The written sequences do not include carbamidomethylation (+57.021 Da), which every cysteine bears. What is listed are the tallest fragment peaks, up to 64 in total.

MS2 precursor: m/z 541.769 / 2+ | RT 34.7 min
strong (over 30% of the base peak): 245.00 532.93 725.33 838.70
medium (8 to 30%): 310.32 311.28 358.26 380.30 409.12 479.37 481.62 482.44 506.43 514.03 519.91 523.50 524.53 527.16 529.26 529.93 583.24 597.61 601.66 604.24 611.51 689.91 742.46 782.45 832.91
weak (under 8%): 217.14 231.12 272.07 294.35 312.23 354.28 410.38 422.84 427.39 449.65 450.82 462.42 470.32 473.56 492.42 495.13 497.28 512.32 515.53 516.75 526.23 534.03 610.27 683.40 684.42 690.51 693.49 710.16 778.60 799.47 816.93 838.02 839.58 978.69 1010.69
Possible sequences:
- DEINETDLK[Label:13C(6)]	almost certain
PTMs: a heavy SILAC label on K9 | Chemical formula: C38[13C]6H73N11O20 | Matched intensity: 42% | Cleavages seen: 4 of 8 | From protein: Amino acid transporter heavy chain SLC3A2 (Slc3a2, P10852) | Protein's organism: Mus musculus | Observed mass: 1081.523 Da | Order taken from the database: D1-E2, T6-K9
Identified fragments:
a2 217.14
b2 245.00
b3 358.26
y4 482.44
p-H2O²⁺ 532.93
b5-H2O 583.24
y5 611.51
y6 725.33
b7-H2O 799.47
y7 838.70
y7 iso1 839.58

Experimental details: Organism(s): Mus musculus. Sample details: strain: TtT/GF; material: cultured cells; silac mix: vehicle (light) and SB431542 TGFβ receptor I inhibitor (heavy); fraction: fraction 1. Cleaved with trypsin. MS used: LTQ Orbitrap. Fragments were measured at unit resolution, so match them within 0.5 m/z.